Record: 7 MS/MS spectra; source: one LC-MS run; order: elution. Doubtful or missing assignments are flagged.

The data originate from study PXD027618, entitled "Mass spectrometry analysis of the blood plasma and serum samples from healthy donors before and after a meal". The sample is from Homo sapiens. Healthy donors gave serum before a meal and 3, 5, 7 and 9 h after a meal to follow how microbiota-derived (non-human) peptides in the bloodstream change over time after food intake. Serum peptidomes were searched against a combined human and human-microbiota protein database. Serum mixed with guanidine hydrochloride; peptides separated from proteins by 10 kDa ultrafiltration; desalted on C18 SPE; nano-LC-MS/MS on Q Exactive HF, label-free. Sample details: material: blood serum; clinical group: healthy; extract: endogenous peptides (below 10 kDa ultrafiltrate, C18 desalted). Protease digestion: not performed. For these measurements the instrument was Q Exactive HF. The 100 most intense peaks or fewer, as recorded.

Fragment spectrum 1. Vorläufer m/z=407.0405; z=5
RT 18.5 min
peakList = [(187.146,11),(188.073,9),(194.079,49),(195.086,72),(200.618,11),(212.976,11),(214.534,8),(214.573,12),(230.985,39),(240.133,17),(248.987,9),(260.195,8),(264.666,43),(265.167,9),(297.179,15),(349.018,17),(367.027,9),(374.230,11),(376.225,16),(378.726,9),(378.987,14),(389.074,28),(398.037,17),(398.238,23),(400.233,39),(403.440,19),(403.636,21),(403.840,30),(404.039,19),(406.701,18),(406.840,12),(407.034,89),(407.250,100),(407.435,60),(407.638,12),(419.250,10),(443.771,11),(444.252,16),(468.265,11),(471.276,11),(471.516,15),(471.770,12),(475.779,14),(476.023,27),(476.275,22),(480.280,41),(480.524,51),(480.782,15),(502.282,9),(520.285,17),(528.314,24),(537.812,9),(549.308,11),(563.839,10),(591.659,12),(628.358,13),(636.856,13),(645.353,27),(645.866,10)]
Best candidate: RKDKTLLRDEKKMEKL
Confidence: strong
Elemental formula: C87H159N27O26S
Precursor error: -0.4 ppm
Bond coverage: 8 of 15
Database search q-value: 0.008
Protein match: Talin-1 (TLN1, Q9Y490)
Residues: 146-161
Taxon: Homo sapiens
Observed mass: 2030.166 Da
Labelled peaks:
  260.195 y2
  520.285 y4
  645.353 y10++
  468.265 y11+++
  400.233 b3
  200.618 b3++
  528.314 b4
  264.666 b4++
  563.839 b9++
  376.225 b9+++
  628.358 b10++
  419.250 b10+++
  444.252 y7-H2O++
  636.856 y10-NH3++
  403.440 parent-H2O^5
  403.636 parent-NH3^5
  265.167 b4++ isotope
  403.840 parent-NH3^5 isotope
  404.039 parent-NH3^5 2nd isotope

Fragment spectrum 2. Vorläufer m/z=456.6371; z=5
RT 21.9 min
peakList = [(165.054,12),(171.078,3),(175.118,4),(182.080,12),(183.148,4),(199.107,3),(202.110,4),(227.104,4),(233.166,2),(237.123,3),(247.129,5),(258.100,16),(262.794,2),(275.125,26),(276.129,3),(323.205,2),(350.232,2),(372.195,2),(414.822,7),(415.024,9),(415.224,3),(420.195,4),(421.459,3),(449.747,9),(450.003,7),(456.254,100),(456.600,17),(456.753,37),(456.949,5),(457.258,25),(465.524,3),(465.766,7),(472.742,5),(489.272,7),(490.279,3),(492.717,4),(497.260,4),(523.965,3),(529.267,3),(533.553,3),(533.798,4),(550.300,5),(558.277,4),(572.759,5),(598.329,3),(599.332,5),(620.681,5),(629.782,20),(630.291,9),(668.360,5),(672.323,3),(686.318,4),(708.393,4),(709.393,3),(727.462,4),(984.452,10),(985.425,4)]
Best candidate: HHPETSRPDSNIYKKPPIY
Confidence: strong
Elemental formula: C103H155N29O30
Precursor error: -0.2 ppm
Bond coverage: 6 of 18
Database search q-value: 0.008
Protein match: Dematin (DMTN, Q08495)
Residues: 129-147
Taxon: Homo sapiens
Observed mass: 2278.149 Da
Labelled peaks:
  182.080 y1
  489.272 y4
  275.125 b2
  572.759 b10++
  629.782 b11++
  420.195 b11+++
  686.318 b12++
  247.129 a2
  276.129 b2 isotope
  490.279 y4 isotope

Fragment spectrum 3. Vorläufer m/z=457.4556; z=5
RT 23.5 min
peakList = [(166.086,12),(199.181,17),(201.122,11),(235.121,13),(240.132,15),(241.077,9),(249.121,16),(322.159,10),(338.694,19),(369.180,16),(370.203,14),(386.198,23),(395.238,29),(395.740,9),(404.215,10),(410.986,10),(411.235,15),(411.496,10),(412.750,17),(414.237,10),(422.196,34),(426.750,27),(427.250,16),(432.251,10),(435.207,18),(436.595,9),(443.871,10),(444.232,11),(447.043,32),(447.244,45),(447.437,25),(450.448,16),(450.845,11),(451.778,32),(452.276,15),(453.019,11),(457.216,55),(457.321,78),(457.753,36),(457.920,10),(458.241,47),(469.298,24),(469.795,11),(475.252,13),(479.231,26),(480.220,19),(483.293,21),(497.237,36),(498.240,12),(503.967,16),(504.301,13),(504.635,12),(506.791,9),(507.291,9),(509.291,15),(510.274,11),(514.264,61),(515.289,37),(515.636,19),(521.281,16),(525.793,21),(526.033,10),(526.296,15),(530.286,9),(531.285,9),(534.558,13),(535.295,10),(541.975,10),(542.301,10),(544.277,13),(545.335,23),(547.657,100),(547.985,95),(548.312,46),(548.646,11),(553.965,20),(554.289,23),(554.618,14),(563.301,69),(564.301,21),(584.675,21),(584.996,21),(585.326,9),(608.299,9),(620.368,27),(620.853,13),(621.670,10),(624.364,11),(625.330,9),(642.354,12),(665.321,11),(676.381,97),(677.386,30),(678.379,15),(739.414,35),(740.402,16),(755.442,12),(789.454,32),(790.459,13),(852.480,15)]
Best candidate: EEKQQPLREKDIIIKREM
Confidence: strong
Elemental formula: C98H171N29O31S
Precursor error: -0.0 ppm
Bond coverage: 7 of 17
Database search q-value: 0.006
Protein match: Protein diaphanous homolog 1 (DIAPH1, O60610)
Residues: 107-124
Taxon: Homo sapiens
Observed mass: 2282.242 Da
Labelled peaks:
  435.207 y3
  563.301 y4
  676.381 y5
  338.694 y5++
  789.454 y6
  395.238 y6++
  451.778 y7++
  509.291 y8++
  547.657 y13+++
  322.159 b5++
  369.180 b3-H2O
  497.237 b4-H2O
  249.121 b4-H2O++
  625.330 b10-NH3++
  852.480 b14-NH3++
  514.264 int EKQQ
  739.414 int PLREKD
  395.740 y6++ isotope
  452.276 y7++ isotope
  498.240 b4-H2O isotope
  564.301 y4 isotope
  677.386 y5 isotope
  790.459 y6 isotope

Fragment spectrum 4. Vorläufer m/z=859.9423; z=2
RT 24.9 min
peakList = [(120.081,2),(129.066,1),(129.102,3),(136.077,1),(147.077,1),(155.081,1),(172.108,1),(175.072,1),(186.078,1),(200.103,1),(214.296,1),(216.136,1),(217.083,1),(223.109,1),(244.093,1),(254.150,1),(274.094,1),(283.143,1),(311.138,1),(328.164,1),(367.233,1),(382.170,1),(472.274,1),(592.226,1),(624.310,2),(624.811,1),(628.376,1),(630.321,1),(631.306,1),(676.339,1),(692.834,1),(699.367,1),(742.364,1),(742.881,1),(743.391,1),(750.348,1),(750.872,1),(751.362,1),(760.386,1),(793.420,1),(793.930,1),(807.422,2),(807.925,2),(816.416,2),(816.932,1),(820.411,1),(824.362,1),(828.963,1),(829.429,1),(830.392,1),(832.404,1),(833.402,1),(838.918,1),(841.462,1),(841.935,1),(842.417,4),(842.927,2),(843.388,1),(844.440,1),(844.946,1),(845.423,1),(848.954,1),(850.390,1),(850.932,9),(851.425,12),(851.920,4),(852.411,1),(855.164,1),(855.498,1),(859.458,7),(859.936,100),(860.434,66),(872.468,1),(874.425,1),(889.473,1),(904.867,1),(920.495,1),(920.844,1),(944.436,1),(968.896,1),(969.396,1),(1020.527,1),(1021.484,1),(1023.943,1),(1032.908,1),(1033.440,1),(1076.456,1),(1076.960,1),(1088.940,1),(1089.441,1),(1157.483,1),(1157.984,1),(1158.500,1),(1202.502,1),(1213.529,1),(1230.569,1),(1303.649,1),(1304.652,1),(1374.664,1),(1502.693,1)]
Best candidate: QAGAAGSRMNFRPGVLS
Confidence: very strong
Elemental formula: C72H119N25O22S
Precursor error: +1.1 ppm
Bond coverage: 9 of 16
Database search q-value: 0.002
Protein match: Inter-alpha-trypsin inhibitor heavy chain H4 (ITIH4, Q14624)
Residues: 650-666
Taxon: Homo sapiens
Observed mass: 1717.870 Da
Labelled peaks:
  472.274 y5
  628.376 y6
  889.473 y8
  1020.527 y9
  760.386 y15++
  200.103 b2
  328.164 b4
  699.367 b8
  830.392 b9
  944.436 b10
  624.310 b12++
  750.872 b15++
  807.422 b16++
  872.468 y8-NH3
  1303.649 y12-NH3
  311.138 b4-NH3
  382.170 b5-NH3
  1230.569 b12-NH3
  692.834 b14-NH3++
  742.364 b15-NH3++
  172.108 a2
  850.932 parent-H2O++
  851.425 parent-NH3++
  859.936 parent++
  129.066 int AG
  155.081 int PG
  254.150 int PGV
  367.233 int PGVL
  120.081 F immonium
  624.811 b12++ isotope
  807.925 b16++ isotope
  851.920 parent-NH3++ isotope
  860.434 parent++ isotope
  1304.652 y12-NH3 isotope

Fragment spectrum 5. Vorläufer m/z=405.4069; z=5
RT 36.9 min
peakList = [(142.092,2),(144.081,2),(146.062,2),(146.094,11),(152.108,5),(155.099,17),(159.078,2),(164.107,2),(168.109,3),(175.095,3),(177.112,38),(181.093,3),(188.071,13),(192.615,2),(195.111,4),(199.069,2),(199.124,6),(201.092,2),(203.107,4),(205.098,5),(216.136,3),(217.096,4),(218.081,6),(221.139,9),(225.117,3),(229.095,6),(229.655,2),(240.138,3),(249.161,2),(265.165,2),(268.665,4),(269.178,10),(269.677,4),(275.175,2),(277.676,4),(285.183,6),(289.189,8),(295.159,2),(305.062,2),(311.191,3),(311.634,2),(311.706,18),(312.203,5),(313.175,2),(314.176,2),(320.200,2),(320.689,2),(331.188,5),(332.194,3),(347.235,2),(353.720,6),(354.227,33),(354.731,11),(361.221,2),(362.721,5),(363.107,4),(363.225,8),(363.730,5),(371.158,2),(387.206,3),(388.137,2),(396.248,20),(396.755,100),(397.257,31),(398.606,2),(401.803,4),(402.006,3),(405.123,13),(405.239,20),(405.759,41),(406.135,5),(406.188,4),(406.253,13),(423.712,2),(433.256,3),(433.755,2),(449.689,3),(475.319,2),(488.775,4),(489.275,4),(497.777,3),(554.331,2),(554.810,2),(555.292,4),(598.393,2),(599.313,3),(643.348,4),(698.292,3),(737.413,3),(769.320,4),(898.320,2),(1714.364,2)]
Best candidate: [+42.0106]-SDKPDMAEIEKFDKSKL
Confidence: strong
Elemental formula: C88H143N21O31S
Precursor error: +0.1 ppm
Bond coverage: 4 of 16
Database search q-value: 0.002
Protein match: Thymosin beta-4 (TMSB4X, P62328)
Residues: 2-18
Taxon: Homo sapiens
Observed mass: 2021.998 Da
Labelled peaks:
  475.319 y4
  737.413 y6
  433.256 y7++
  497.777 y8++
  488.775 y8-H2O++
  769.320 b7-H2O
  401.803 parent-H2O^5
  402.006 parent-H2O^5 isotope
  433.755 y7++ isotope
  489.275 y8-H2O++ isotope

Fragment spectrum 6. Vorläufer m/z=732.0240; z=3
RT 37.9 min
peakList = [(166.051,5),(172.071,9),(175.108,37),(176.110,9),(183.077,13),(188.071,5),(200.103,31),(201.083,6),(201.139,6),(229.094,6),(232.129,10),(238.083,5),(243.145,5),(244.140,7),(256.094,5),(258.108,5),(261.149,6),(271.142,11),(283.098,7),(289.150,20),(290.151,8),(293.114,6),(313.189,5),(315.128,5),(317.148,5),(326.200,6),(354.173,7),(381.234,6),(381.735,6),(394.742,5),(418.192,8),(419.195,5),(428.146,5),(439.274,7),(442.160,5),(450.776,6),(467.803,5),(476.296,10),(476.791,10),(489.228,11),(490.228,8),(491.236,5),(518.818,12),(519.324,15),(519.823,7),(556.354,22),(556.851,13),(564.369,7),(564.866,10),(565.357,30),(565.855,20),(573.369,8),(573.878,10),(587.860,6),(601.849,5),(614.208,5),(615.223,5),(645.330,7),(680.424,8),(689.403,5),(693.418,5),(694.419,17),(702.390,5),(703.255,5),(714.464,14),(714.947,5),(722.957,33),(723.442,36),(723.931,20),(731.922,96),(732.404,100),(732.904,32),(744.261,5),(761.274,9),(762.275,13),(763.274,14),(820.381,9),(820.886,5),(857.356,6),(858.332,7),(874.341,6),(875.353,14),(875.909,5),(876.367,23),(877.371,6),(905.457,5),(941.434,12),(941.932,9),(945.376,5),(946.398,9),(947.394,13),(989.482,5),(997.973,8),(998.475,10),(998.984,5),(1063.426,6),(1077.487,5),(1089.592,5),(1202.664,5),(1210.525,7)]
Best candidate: AQINQGESITHALKHVSDDM
Confidence: weak
Observed mass: 2193.050 Da
Labelled peaks:
  703.255 y6
  820.381 y15++
  941.434 y17++
  997.973 y18++
  200.103 b2
  313.189 b3
  875.909 y16-NH3++
  989.482 y18-NH3++
  183.077 b2-NH3
  820.886 y15++ isotope
  941.932 y17++ isotope
  998.475 y18++ isotope
  998.984 y18++ 2nd isotope

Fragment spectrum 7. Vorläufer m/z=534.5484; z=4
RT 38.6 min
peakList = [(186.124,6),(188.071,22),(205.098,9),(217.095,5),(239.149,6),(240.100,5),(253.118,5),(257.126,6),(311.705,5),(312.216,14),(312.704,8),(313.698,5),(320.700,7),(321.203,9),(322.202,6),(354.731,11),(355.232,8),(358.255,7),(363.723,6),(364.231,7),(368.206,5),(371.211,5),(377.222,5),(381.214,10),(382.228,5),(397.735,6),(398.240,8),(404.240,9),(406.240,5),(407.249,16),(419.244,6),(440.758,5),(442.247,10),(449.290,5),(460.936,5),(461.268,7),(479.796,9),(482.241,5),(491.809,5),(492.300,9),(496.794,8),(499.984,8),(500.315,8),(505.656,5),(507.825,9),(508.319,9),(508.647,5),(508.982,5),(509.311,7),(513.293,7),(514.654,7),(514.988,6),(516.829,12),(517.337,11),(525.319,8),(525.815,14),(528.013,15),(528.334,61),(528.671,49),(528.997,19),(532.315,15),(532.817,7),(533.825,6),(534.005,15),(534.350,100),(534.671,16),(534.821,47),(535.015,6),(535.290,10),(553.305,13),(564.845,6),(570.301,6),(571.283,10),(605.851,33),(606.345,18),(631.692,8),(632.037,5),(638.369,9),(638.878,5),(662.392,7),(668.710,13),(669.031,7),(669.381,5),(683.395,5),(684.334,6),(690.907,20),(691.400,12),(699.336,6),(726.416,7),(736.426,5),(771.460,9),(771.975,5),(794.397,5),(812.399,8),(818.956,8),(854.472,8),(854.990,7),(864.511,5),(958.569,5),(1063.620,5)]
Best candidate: [+42.0106]-AEGKAGGAAGLFAKQVQKKFS
Confidence: very strong
Elemental formula: C96H155N27O28
Precursor error: +5.1 ppm
Bond coverage: 14 of 20
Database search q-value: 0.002
Protein match: Bridging integrator 2 (BIN2, Q9UBW5)
Residues: 2-22
Taxon: Homo sapiens
Observed mass: 2134.164 Da
Labelled peaks:
  253.118 y2
  381.214 y3
  509.311 y4
  736.426 y6
  864.511 y7
  496.794 y8++
  1063.620 y9
  532.315 y9++
  605.851 y10++
  404.240 y10+++
  662.392 y11++
  690.907 y12++
  460.936 y12+++
  726.416 y13++
  818.956 y16++
  854.472 y17++
  631.692 y19+++
  684.334 b8
  812.399 b10
  257.126 int AGGA
  461.268 y12+++ isotope
  532.817 y9++ isotope